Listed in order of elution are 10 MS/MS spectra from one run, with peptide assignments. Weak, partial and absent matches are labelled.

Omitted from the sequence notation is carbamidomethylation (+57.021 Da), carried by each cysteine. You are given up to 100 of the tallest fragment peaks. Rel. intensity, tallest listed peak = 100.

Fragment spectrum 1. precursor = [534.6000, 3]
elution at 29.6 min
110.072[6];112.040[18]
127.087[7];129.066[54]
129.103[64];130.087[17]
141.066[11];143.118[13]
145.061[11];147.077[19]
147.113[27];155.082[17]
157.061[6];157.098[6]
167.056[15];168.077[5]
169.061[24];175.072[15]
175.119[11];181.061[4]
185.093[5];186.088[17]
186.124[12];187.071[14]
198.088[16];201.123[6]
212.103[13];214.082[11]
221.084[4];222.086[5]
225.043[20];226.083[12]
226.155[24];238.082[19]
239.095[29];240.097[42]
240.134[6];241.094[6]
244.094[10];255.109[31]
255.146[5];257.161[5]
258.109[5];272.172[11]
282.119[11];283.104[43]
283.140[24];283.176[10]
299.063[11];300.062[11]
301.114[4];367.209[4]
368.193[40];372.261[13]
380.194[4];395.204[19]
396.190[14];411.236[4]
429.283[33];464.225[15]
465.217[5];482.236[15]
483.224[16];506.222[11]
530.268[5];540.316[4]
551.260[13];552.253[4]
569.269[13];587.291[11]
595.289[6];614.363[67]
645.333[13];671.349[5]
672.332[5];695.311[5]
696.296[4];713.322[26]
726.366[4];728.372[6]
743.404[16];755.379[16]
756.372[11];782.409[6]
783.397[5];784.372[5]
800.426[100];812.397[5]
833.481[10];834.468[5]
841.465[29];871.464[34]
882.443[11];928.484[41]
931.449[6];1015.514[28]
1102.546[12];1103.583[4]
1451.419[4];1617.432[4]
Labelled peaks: 147.11 (y1), 372.26 (y3), 429.28 (y4), 614.36 (y6), 743.40 (y7), 800.43 (y8), 871.46 (y9), 928.48 (y10), 1015.51 (y11), 1102.55 (y12), 595.29 (y13++), 186.09 (b2), 129.10 (y1-H2O), 130.09 (y1-NH3), 540.32 (y5-NH3), 782.41 (y8-H2O), 783.40 (y8-NH3), 168.08 (b2-H2O), 169.06 (b2-NH3), 226.08 (b3-NH3), 282.12 (b4-H2O), 283.10 (b4-NH3), 395.20 (b5-H2O), 396.19 (b5-NH3), 482.24 (b6-H2O), 483.22 (b6-NH3), 569.27 (b7-H2O), 713.32 (b9-H2O), 127.09 (int. GP-CO), 129.07 (int. GA), 145.06 (int. SG), 147.08 (int. SS-CO), 155.08 (int. GP), 157.06 (int. SS-H2O), 175.07 (int. SS), 187.07 (int. GE), 201.12 (int. LS), 226.16 (int. PK), 240.10 (int. AGE-H2O), 244.09 (int. GEG), 258.11 (int. AGE), 283.14 (int. QGP), 283.18 (int. GPK), 411.24 (int. QGPK)
Assignment: QGGGLSSSGAGEGQGPKK [99%]
PTMs: none | Calculated mass: 1600.7805 Da | Precursor error: -1.5 ppm | Neutral mass: 1600.778 Da

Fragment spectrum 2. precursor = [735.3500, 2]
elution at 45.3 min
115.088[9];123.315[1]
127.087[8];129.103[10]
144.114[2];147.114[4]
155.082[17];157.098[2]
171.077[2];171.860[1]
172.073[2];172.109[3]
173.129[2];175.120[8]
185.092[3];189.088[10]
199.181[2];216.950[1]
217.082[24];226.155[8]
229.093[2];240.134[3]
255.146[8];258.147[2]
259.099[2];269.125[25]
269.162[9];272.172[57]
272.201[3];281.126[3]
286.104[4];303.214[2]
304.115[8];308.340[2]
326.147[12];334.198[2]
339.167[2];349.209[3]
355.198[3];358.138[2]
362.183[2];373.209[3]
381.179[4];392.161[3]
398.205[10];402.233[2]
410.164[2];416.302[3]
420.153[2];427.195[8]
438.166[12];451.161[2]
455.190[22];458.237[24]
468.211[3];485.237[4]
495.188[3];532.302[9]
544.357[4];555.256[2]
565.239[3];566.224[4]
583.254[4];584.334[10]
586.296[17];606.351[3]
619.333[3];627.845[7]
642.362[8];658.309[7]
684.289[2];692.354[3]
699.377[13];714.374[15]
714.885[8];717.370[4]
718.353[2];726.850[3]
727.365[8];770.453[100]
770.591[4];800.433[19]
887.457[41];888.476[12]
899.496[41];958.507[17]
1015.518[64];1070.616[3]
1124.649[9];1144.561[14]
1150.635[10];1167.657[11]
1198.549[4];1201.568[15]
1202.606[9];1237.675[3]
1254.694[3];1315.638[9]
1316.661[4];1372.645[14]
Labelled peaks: 175.12 (y1), 272.17 (y2), 458.24 (y4), 586.30 (y5), 699.38 (y6), 800.43 (y7), 887.46 (y8), 958.51 (y9), 1015.52 (y10), 1144.56 (y11), 1201.57 (y12), 1315.64 (y13), 658.31 (y13++), 1372.65 (y14), 155.08 (b2), 269.13 (b3), 326.15 (b4), 455.19 (b5), 583.25 (b7), 1198.55 (b13), 255.15 (y2-NH3), 438.17 (b5-NH3), 495.19 (b6-NH3), 565.24 (b7-H2O), 566.22 (b7-NH3), 127.09 (a2), 427.20 (a5), 555.26 (a7), 726.85 (prec-NH3++), 171.08 (int. ST-H2O), 172.07 (int. GN), 189.09 (int. ST), 229.09 (int. GNG), 358.14 (int. GNGE), 373.21 (int. ASTL)
Assignment: PGNGEGASTLQGEPR [90%]
PTMs: none | Calculated mass: 1468.6906 Da | Precursor error: -3.5 ppm | Neutral mass: 1468.685 Da

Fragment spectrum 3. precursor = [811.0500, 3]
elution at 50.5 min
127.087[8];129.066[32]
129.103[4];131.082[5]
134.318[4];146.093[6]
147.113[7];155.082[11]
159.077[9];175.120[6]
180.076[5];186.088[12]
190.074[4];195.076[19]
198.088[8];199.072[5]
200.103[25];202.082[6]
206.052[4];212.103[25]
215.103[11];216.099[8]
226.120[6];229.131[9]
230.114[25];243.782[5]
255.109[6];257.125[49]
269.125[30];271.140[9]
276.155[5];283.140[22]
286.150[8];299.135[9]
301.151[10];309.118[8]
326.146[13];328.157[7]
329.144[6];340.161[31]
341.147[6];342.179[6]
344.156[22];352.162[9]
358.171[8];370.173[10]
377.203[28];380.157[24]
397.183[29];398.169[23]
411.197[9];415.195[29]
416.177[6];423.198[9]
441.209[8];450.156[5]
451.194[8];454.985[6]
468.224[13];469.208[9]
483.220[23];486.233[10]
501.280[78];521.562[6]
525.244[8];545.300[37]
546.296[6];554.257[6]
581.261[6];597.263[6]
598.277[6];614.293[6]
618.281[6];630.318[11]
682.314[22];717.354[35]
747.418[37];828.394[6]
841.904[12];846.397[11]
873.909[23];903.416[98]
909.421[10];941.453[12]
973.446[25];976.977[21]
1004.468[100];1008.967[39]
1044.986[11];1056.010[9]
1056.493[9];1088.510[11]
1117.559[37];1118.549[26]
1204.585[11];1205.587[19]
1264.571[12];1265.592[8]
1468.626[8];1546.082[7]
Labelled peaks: 175.12 (y1), 501.28 (y4), 630.32 (y5), 717.35 (y6), 846.40 (y7), 903.42 (y8), 1004.47 (y9), 1117.56 (y10), 1204.59 (y11), 828.39 (y7-H2O), 329.14 (int. VDN), 416.18 (int. VDNS)
Assignment: [Acetyl]-ISSHGCKVDNSSLTGESEPQTR [85%]; something else [15%]
PTMs: acetylation on the N-terminus | Calculated mass: 2430.1081 Da | Precursor error: +8.2 ppm | Neutral mass: 2430.128 Da

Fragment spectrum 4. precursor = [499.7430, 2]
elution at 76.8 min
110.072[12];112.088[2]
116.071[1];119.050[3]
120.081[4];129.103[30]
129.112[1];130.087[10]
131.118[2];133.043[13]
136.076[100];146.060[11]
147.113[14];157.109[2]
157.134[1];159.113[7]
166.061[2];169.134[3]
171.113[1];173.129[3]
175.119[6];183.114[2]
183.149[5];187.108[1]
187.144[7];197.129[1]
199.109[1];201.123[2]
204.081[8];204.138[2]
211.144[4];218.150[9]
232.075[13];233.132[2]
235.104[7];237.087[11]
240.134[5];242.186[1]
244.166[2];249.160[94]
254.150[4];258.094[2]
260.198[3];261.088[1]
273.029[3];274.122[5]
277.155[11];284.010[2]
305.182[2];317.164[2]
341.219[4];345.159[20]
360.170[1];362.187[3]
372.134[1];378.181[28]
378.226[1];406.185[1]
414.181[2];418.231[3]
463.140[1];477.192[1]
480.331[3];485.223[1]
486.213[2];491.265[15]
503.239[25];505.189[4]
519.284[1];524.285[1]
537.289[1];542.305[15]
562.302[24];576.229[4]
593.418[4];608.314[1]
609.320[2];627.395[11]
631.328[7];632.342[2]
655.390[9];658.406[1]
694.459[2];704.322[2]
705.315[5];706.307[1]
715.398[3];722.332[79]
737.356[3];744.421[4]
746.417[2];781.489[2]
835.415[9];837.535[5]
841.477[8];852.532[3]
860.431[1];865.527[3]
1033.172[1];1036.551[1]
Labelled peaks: 147.11 (y1), 218.15 (y2), 378.18 (y3), 491.27 (y4), 562.30 (y5), 722.33 (y6), 835.42 (y7), 277.16 (b2), 129.10 (y1-H2O), 130.09 (y1-NH3), 201.12 (y2-NH3), 360.17 (y3-H2O), 249.16 (a2), 204.08 (int. CA-CO), 232.08 (int. CA), 274.12 (int. IC), 345.16 (int. ICA), 505.19 (int. CALC), 133.04 (Imm-C(cam)), 136.08 (Imm-Y)
Assignment: YICALCAK [99%]
PTMs: only the fixed ones | Calculated mass: 997.4725 Da | Precursor error: -1.1 ppm | Neutral mass: 997.471 Da

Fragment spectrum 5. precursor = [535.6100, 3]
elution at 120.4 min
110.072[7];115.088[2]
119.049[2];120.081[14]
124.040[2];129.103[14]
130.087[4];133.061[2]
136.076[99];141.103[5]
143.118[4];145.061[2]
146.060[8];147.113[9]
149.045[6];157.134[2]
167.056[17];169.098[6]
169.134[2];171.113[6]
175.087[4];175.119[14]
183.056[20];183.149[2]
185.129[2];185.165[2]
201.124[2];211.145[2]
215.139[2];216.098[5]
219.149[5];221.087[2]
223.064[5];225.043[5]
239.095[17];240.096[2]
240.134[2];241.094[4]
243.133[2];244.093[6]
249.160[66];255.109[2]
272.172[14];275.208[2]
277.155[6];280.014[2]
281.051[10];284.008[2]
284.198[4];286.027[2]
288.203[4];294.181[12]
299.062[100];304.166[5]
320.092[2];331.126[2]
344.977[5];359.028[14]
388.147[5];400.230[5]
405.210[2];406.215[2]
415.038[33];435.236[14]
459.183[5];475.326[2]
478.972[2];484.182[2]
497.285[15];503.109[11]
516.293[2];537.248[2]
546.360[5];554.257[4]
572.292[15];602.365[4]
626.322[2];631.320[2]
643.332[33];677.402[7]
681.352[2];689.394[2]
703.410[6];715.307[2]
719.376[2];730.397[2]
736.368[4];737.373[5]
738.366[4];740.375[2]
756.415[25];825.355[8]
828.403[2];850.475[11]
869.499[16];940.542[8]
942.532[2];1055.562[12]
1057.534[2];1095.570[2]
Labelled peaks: 175.12 (y1), 272.17 (y2), 435.24 (y3), 572.29 (y4), 643.33 (y5), 756.42 (y6), 869.50 (y7), 940.54 (y8), 1055.56 (y9), 277.16 (b2), 249.16 (a2), 110.07 (Imm-H), 136.08 (Imm-Y)
Assignment: YIGSQ[Deamidated]DALIAHYPR [50%]; YIGSQDALIAHYPR picked at isotope +1 [45%]
A deamidated peptide is hard to tell from a heavier isotope of the unmodified one.
Neutral mass: 1603.808 Da

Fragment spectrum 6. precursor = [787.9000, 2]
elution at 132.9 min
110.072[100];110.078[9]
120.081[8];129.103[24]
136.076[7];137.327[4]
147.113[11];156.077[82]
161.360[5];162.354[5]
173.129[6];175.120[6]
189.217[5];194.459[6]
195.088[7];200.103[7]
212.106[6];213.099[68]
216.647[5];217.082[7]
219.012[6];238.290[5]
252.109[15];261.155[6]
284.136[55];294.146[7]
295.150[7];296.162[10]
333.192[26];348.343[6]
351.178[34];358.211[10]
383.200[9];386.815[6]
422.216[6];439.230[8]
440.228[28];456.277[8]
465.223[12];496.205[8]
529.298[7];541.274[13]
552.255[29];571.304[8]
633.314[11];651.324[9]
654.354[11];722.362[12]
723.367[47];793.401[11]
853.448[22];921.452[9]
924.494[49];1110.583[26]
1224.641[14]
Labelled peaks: 156.08 (y1), 213.10 (y2), 284.14 (y3), 383.20 (y4), 440.23 (y5), 541.27 (y6), 654.35 (y7), 853.45 (y9), 924.49 (y10), 1110.58 (y12), 1224.64 (y13), 351.18 (b3), 465.22 (b4), 552.26 (b5), 651.32 (b6), 722.36 (b7), 793.40 (b8), 921.45 (b9), 195.09 (y2-H2O), 633.31 (b6-H2O), 200.10 (int. AQ), 252.11 (int. HN), 110.07 (Imm-H)
Assignment: [Carbamyl]-AVHNSVAAQLTGVAGH [90%]
PTMs: carbamylation on the N-terminus | Calculated mass: 1573.7961 Da | Precursor error: -6.8 ppm | Neutral mass: 1573.785 Da

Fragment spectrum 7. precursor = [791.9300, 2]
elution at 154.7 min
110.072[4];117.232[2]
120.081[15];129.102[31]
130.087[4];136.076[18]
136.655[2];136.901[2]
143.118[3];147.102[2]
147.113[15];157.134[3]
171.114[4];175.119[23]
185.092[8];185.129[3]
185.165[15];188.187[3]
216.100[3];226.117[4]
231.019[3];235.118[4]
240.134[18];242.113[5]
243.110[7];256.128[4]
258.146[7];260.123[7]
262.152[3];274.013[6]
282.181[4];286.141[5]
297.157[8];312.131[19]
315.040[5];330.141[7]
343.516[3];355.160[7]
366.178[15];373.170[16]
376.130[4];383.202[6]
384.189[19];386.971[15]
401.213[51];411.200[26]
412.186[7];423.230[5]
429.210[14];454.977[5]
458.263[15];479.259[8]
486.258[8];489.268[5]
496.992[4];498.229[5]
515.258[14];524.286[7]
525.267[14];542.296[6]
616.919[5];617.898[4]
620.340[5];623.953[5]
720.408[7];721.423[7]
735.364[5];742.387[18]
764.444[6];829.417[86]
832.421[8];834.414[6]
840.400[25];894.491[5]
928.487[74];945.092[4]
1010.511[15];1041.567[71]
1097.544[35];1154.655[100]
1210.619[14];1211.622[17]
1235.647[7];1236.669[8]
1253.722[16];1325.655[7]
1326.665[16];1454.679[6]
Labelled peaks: 175.12 (y1), 401.21 (y3), 515.26 (y4), 742.39 (y6), 829.42 (y7), 928.49 (y8), 1041.57 (y9), 1154.66 (y10), 1253.72 (y11), 243.11 (b3), 330.14 (b4), 429.21 (b5), 542.30 (b6), 383.20 (y3-H2O), 384.19 (y3-NH3), 498.23 (y4-NH3), 312.13 (b4-H2O), 411.20 (b5-H2O), 412.19 (b5-NH3), 524.29 (b6-H2O), 525.27 (b6-NH3)
Assignment: AGNSVLLVSNLNPER [99%]
PTMs: none | Calculated mass: 1581.8475 Da | Precursor error: -1.3 ppm | Neutral mass: 1581.845 Da

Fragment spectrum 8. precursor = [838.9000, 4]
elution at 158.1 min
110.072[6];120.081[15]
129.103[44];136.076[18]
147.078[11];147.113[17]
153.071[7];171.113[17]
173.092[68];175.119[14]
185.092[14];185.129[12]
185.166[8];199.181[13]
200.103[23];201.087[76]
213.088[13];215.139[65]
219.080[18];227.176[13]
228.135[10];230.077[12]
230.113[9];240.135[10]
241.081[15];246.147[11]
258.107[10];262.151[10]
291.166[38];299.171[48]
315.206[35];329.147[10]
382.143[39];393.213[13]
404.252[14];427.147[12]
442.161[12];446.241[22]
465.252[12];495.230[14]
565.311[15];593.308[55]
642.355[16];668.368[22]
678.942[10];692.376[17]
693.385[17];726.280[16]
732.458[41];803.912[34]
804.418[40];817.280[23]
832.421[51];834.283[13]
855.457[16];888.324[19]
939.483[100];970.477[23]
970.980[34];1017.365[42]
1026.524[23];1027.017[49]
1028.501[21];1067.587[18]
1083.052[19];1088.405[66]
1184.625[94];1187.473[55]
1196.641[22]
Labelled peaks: 147.11 (y1), 291.17 (y3), 404.25 (y4), 642.36 (y6), 939.48 (y9), 1067.59 (y10), 1196.64 (y11), 1026.52 (y19++), 1083.05 (y20++), 201.09 (b2), 888.32 (b8), 1017.37 (b9), 1088.41 (b10), 1187.47 (b11), 129.10 (y1-H2O), 262.15 (y5-H2O++), 173.09 (a2), 329.15 (int. AQE), 110.07 (Imm-H)
Assignment: AEADENEEEAVILAQEEEGVEKPAETHLSGK picked at isotope +1 [90%]
PTMs: none | Calculated mass: 3350.5638 Da | Neutral mass: 3351.571 Da (M+1 peak)

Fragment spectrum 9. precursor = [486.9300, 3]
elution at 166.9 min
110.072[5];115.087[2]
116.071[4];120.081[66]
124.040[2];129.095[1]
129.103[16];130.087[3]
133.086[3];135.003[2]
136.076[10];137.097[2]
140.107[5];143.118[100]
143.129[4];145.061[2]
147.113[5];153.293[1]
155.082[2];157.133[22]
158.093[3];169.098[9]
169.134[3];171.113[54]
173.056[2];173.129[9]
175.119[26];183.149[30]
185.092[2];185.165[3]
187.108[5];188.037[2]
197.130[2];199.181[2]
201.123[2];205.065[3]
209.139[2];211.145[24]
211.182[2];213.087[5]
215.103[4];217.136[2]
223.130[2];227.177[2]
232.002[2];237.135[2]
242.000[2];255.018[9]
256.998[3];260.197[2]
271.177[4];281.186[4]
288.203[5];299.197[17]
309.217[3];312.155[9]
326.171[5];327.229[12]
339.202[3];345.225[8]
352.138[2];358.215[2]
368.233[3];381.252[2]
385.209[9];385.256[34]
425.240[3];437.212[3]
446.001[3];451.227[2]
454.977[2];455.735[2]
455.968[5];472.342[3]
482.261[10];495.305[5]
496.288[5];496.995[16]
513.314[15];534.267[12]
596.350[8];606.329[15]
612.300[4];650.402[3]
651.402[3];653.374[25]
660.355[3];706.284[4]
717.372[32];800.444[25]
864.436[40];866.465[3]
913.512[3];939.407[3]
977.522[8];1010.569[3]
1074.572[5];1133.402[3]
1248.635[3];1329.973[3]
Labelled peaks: 175.12 (y1), 288.20 (y2), 385.26 (y3), 513.31 (y4), 660.36 (y5), 717.37 (y6), 864.44 (y7), 977.52 (y8), 1074.57 (y9), 171.11 (b2), 385.21 (b4), 482.26 (b5), 158.09 (y1-NH3), 271.18 (y2-NH3), 368.23 (y3-NH3), 495.31 (y4-H2O), 496.29 (y4-NH3), 596.35 (y5-CH4SO), 653.37 (y6-CH4SO), 800.44 (y7-CH4SO), 143.12 (a2), 183.15 (int. PL-CO), 185.09 (int. DP-CO), 187.11 (int. VD-CO), 205.07 (int. GM[Oxidation]), 211.15 (int. PL), 213.09 (int. DP), 215.10 (int. VD), 312.16 (int. VDP), 326.17 (int. DPL), 339.20 (int. QPI), 358.22 (int. PLF), 425.24 (int. VDPL), 120.08 (Imm-F)
Assignment: AVVDPLFGM[Oxidation]QPIR [99%]
PTMs: oxidation on M9 | Calculated mass: 1457.7701 Da | Precursor error: -1.3 ppm | Neutral mass: 1457.768 Da

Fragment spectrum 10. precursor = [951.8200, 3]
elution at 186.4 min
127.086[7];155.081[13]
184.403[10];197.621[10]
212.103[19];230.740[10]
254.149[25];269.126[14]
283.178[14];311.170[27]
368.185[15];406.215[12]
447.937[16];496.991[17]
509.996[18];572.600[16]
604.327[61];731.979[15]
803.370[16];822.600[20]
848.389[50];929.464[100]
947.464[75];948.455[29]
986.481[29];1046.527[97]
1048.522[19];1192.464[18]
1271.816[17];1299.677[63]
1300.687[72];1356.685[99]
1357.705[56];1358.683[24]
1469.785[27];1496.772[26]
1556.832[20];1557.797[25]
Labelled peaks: 604.33 (y5), 848.39 (y7), 947.46 (y8), 1046.53 (y9), 1299.68 (y12), 1356.69 (y13), 1469.79 (y14), 1556.83 (y15), 929.46 (b8), 986.48 (b9), 1496.77 (b14), 127.09 (b2-NH3++), 155.08 (int. GP), 212.10 (int. PN), 254.15 (int. PGV), 269.13 (int. GPN), 311.17 (int. PNV), 1300.69 (y12 13C)
Assignment: RIGQNCSIGPNVSLGPGVVVEDGVCIR picked at isotope +1 [75%]; RIGQNCSIGPN[Deamidated]VSLGPGVVVEDGVCIR [15%]
A deamidated peptide is hard to tell from a heavier isotope of the unmodified one.
Neutral mass: 2852.438 Da (M+1 peak)

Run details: This sample is of Homo sapiens origin. Recorded for this sample: strain: HEK293T; material: cells; method: Q Exactive, data-dependent MS/MS. Fragmentation used: HCD.